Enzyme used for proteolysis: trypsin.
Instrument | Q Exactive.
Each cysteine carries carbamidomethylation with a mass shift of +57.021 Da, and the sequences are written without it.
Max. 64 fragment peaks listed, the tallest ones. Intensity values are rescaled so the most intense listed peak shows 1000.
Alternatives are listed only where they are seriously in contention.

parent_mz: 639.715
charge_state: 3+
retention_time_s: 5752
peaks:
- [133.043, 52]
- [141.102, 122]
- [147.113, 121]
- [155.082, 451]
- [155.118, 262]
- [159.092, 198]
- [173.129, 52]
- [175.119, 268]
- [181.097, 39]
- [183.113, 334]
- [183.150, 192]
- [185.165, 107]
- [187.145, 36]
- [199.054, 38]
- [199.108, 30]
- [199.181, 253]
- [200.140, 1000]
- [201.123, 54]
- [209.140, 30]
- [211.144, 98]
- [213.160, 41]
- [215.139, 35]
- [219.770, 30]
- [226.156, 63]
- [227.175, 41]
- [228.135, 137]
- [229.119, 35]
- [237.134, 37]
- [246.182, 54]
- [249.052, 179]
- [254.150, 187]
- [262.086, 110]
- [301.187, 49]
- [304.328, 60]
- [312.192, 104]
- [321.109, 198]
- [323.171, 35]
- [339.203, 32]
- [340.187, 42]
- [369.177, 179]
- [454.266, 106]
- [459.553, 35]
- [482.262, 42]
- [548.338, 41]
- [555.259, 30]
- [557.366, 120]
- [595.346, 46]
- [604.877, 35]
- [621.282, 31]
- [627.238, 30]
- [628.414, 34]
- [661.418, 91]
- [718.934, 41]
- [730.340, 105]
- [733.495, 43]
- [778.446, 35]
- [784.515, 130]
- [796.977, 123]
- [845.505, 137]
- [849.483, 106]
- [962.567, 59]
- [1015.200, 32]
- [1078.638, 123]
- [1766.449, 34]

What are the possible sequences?
#1 NLPGVDLLPVDRLNLLR - near certain, 99%

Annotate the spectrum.
200.140: a2, 175.119: y1, 254.150: internal-PGV, 369.177: internal-PGVD, 228.135: b2, 845.505: y15^2, 784.515: y6, 796.977: y14^2, 1078.638: y9-NH3, 661.418: y11^2, 595.346: internal-PGVDLL, 482.262: internal-PGVDL, 548.338: y9^2, 718.934: y12^2, 604.877: y10^2, 628.414: y5